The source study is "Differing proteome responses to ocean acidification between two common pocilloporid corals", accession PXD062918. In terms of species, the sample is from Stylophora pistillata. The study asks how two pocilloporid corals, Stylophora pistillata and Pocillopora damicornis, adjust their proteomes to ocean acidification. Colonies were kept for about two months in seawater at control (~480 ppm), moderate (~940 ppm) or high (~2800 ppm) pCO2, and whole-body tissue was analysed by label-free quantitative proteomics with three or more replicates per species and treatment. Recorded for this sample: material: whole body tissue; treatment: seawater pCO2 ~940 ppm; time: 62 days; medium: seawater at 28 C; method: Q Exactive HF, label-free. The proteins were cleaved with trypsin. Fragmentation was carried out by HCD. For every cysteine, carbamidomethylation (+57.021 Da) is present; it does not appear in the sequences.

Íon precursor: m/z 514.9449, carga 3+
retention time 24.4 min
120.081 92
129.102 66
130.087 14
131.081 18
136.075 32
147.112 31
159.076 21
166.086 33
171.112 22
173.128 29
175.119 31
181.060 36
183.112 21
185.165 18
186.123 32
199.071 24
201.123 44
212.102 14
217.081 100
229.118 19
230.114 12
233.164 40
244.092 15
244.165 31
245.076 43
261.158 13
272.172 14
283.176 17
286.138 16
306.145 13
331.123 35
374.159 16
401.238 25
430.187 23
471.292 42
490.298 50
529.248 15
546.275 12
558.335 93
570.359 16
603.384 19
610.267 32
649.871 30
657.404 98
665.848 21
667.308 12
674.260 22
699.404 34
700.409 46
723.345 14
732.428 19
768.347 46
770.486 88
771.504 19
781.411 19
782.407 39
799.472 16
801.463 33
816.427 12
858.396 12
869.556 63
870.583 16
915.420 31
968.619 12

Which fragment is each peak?
147.112 y1
244.165 y2
558.335 y5
657.404 y6
770.486 y7
869.556 y8
968.619 y9
649.871 y12^2
245.076 b2
674.260 b6
129.102 y1-H2O
130.087 y1-NH3
217.081 a2
331.123 int(SDQ)

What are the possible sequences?
DESDQVVIVGTRPK
Probability: 99%
Also possible: none found